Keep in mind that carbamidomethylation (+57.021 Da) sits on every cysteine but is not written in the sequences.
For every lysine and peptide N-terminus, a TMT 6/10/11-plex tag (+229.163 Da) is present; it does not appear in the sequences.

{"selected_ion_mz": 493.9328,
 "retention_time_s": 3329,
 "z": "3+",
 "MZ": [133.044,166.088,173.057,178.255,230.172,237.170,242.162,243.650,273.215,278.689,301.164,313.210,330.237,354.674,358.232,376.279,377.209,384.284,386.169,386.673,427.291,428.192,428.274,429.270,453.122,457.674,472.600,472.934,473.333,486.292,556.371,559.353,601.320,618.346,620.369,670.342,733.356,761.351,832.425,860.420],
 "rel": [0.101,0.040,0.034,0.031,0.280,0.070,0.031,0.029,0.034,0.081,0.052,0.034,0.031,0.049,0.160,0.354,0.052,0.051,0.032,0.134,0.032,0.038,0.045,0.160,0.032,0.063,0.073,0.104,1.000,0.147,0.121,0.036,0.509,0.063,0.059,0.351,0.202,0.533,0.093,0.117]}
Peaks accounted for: y2 (473.333) | b5 (761.351) | b4 (601.320) | y1 (376.279) | whole tag (230.172) | a5 (733.356) | b1 (358.232) | b2 (429.270) | b3 (486.292) | y3-CH4SO (556.371) | b6 (860.420) | p-CH4SO+++ 13C (472.934) | imm(C(cam)) (133.044) | a6 (832.425) | p-CH4SO+++ (472.600) | y2++ (237.170) | y3 (620.369) | int GD (173.057) | a1 (330.237)
Top candidate: QAGDCVM(ox)PK
Probability correct: 0.99
Modified residues: oxidation on M7
Precursor error: +9.3 ppm
Share of listed intensity explained: 76%
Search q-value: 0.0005
From protein: MOSC domain containing protein (Dhaf_1402, B8FNT3)
Location: 113-121
Neutral mass: 1478.777 Da
Residues whose order the peaks leave open: none

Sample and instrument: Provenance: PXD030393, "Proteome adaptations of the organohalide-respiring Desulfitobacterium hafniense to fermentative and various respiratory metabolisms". Taxon: Desulfitobacterium hafniense DCB-2. Conditions of this sample: strain: DCB-2; material: cells; extract: OFF-Gel peptide fraction; fraction: 06. The protease here was trypsin. Spectra were recorded on Orbitrap Fusion Lumos using HCD fragmentation.